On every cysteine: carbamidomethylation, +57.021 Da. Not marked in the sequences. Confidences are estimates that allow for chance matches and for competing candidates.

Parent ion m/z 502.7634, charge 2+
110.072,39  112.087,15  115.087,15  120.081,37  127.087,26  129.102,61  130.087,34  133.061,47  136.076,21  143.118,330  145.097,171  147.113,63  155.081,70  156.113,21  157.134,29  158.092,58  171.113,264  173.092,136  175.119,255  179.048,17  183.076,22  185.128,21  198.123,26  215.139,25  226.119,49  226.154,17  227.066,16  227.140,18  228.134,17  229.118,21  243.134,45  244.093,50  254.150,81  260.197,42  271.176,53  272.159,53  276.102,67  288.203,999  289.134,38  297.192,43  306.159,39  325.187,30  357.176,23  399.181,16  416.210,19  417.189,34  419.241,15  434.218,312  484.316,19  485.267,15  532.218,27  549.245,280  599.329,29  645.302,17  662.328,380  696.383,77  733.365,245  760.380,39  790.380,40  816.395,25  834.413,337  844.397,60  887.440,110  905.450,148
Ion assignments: 175.119: y1 +R, 306.159: y2 +M, 434.218: y3 +Q, 549.245: y4 +D, 662.328: y5 +L, 733.365: y6 +A, 834.413: y7 +T, 905.450: y8 +A, 171.113: b2 +VA, 272.159: b3 +T, 158.092: y1-NH3, 289.134: y2-NH3, 416.210: y3-H2O, 417.189: y3-NH3, 532.218: y4-NH3, 645.302: y5-NH3, 816.395: y7-H2O, 887.440: y8-H2O, 254.150: b3-H2O, 325.187: b4-H2O, 143.118: a2, 145.097: internal AT-CO, 155.081: internal AT-H2O, 157.134: internal AL-CO, 173.092: internal AT, 185.128: internal AL, 229.118: internal LD, 244.093: internal DQ, 357.176: internal LDQ, 112.087: immonium R-NH3
ID: VATALDQMR [99%]
Chemical formula: C41H73N13O14S | Monoisotopic mass: 1003.5121 Da | Share of listed intensity explained: 63% | Backbone bonds with an ion: 8 of 8 | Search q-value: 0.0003 | Protein match: ADP-dependent glucokinase (LOC118267510, A0A2H1VZG5) | Residues: 339-347 | Taxon: Spodoptera frugiperda

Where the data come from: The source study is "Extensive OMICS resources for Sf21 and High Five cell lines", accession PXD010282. The study's record names Spodoptera frugiperda and Trichoplusia ni. Peptides were produced with trypsin as the protease. The software merged each recognised isotope cluster into one peak at charge 1.